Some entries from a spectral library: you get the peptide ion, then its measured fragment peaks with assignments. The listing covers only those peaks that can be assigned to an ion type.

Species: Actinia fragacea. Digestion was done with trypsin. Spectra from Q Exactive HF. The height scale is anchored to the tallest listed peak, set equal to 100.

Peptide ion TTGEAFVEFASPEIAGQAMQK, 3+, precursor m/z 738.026
* 101.071: 24 Imm-Q
* 102.055: 28 Imm-E
* 120.081: 94 Imm-F
* 129.102: 21 y1-H2O
* 130.086: 32 y1-NH3
* 147.112: 39 y1
* 175.107: 25 a2
* 203.102: 16 b2
* 242.149: 12 int. IAG
* 257.124: 16 int. AGQ
* 257.160: 14 y2-H2O
* 258.108: 20 int. GEA
* 258.143: 15 y2-NH3
* 275.171: 17 y2
* 340.184: 19 int. PEI
* 406.209: 20 y3
* 477.247: 37 y4
* 536.774: 34 y10^2
* 662.326: 92 y6
* 706.335: 20 b7
* 733.362: 100 y7
* 835.377: 25 b8
* 846.447: 50 y8
* 975.491: 24 y9
* 1072.542: 74 y10
* 1159.575: 25 y11
* 1366.600: 15 b13
* 1367.602: 21 b13 M+1
Confidence in the match: 0.99

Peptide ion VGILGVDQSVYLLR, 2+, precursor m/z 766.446
* 101.071: 1 Imm-Q
* 129.102: 3 a2
* 136.075: 7 Imm-Y
* 143.118: 3 int. GI-CO
* 157.097: 6 b2
* 171.112: 6 int. GI
* 175.118: 10 y1
* 199.180: 5 int. IL-CO
* 227.175: 3 int. IL
* 242.186: 6 a3
* 244.093: 1 int. DQ
* 270.180: 41 b3
* 284.196: 5 int. GIL
* 288.202: 7 y2
* 341.217: 6 int. GILG
* 355.269: 8 a4
* 383.264: 3 b4
* 385.208: 3 int. LGVD
* 401.286: 5 y3
* 412.290: 8 a5
* 440.285: 6 b5
* 511.360: 3 a6
* 539.354: 2 b6
* 564.349: 12 y4
* 622.851: 1 y11-H2O^2
* 631.857: 5 y11^2
* 654.380: 1 b7
* 663.417: 7 y5
* 750.448: 18 y6
* 861.480: 4 y7-NH3
* 878.506: 26 y7
* 975.519: 2 y8-H2O
* 976.507: 3 y8-NH3
* 993.533: 54 y8
* 1092.601: 20 y9
* 1114.575: 1 b11-NH3
* 1132.600: 2 y10-NH3
* 1149.622: 100 y10
* 1262.707: 30 y11
* 1432.811: 2 y13
Confidence in the match: 0.99